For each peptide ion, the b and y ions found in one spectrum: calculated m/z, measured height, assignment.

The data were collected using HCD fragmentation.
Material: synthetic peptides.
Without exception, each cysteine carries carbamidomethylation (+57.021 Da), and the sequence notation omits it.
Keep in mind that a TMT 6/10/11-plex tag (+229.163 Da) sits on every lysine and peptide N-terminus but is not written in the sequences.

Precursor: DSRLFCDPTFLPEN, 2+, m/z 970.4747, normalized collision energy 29
133.06 2 y1+
262.10 5 y2+
345.20 16 b1+
359.16 93 y3+
472.24 12 y4+
562.27 100 b7++
588.33 2 b3+
610.80 2 b8++
661.32 22 b9++
734.86 74 b10++
791.40 84 b11++
817.41 13 y7+
839.93 4 b12++
848.48 2 b5+
904.45 16 b13++
1008.51 1 b6+
1123.54 51 b7+
1321.64 3 b9+
1468.71 8 b10+
1581.79 19 b11+
1595.75 3 y13+

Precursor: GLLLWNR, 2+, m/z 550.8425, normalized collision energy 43
175.12 63 y1+
287.19 24 b1+
289.16 9 y2+
400.28 61 b2+
475.24 10 y3+
513.36 100 b3+
588.33 7 y4+
626.44 61 b4+
701.41 6 y5+
812.52 4 b5+
814.49 4 y6+

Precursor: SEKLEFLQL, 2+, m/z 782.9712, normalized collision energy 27
260.16 7 y2+
317.20 1 b1+
373.24 2 y3+
446.24 4 b2+
458.80 3 b4++
523.32 19 b5++
596.85 22 b6++
653.39 56 b7++
717.42 100 b8++
803.50 1 b3+
916.59 1 b4+
1045.63 3 b5+
1119.70 1 y7+
1192.70 3 b6+
1305.78 5 b7+